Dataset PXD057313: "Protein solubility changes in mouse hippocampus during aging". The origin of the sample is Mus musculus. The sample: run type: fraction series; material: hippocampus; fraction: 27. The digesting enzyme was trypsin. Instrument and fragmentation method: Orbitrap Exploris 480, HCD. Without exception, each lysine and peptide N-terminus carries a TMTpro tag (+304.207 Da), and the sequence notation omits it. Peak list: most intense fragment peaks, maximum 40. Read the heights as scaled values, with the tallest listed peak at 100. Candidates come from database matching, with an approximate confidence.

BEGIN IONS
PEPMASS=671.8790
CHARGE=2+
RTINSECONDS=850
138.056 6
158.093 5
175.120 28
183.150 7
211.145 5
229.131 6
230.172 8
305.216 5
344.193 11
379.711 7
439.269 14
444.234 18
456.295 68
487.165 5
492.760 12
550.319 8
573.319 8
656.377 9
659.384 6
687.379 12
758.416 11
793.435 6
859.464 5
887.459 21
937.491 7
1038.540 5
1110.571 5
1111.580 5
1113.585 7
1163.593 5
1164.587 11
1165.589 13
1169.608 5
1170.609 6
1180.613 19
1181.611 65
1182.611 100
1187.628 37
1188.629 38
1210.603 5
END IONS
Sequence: TGSHAEPLAR
Confidence in the match: secure
Calculated monoisotopic mass: 1341.7326 Da; Error: +8.1 ppm; Intensity explained: 40%; Protein: Constitutive coactivator of PPAR-gamma-like protein 1 (FAM120A, Q6A0A9); Protein positions: 483-492; Organism: Mus musculus; Residues the ladder does not order: G2-S3, L8-A9
Ion assignments: 158.093 = y1-NH3 | 175.120 = y1 | 229.131 = y2-NH3 | 305.216 = tag ion | 379.711 = b5²⁺ | 439.269 = y4-NH3 | 444.234 = b6²⁺ | 456.295 = y4 | 492.760 = b7²⁺ | 550.319 = b3 | 656.377 = y6 | 659.384 = a4 | 687.379 = b4 | 758.416 = b5 | 793.435 = y7 | 859.464 = a6 | 887.459 = b6 | 937.491 = y9